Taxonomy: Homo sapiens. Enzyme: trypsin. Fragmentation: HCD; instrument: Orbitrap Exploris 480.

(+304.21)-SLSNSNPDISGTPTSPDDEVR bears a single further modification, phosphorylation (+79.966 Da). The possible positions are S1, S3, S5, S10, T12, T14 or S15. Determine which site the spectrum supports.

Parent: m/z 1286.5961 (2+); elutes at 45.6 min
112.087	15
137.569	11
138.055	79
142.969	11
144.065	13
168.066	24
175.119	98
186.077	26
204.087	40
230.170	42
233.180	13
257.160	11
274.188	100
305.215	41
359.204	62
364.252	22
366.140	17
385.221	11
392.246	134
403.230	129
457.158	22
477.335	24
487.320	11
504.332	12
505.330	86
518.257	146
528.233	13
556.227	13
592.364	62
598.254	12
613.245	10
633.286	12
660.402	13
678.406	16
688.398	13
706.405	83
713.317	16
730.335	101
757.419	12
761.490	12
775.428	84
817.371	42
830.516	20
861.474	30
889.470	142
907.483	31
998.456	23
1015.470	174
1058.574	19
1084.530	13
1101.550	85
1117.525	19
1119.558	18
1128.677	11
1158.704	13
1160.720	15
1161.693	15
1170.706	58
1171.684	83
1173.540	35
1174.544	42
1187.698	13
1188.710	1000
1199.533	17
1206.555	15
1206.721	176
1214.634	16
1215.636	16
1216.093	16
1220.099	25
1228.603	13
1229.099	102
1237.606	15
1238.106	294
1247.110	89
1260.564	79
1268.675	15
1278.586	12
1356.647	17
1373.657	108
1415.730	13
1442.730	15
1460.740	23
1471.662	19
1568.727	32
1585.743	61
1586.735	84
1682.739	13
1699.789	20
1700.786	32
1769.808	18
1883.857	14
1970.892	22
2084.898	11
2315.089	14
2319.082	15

For b3 at 592.364 and b4 at 706.405, S5 gives a match and placement on S3 gives none. A fit to b1 at 392.246, b2 at 505.330 and b4 at 706.405 is obtained with S5 and not with S1. Ion(s) y12 at 1260.564, y13 at 1373.657 and y15 at 1585.743: match for S5, no match for S10. The modification is assigned to S5: (+304.21)-SLSNS(+79.97)NPDISGTPTSPDDEVR.

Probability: 99%
Assignments: {"112.09": "imm. R-17", "175.12": "y1", "257.16": "y2-17", "274.19": "y2", "305.22": "cleaved tag", "364.25": "a1", "385.22": "y3-18", "392.25": "b1", "403.23": "y3", "457.16": "int. PDDE", "477.34": "a2", "487.32": "b2-18", "505.33": "b2", "518.26": "y4", "556.23": "int. PDDEV", "592.36": "b3", "613.25": "int. PTSPDD", "633.29": "y5", "688.40": "b4-18", "706.41": "b4", "713.32": "y6-17", "730.34": "y6", "775.43": "b5-98", "817.37": "y7", "889.47": "b6-98", "1015.47": "y9", "1101.55": "b8-98", "1173.54": "y11", "1174.54": "y11 isotope", "1199.53": "b8", "1214.63": "b9-98", "1215.64": "b9-98 isotope", "1237.61": "p-98^2", "1260.56": "y12", "1373.66": "y13", "1471.66": "y14-17", "1585.74": "y15", "1586.74": "y15 isotope", "1682.74": "y16-17", "1699.79": "y16", "1700.79": "y16 isotope"}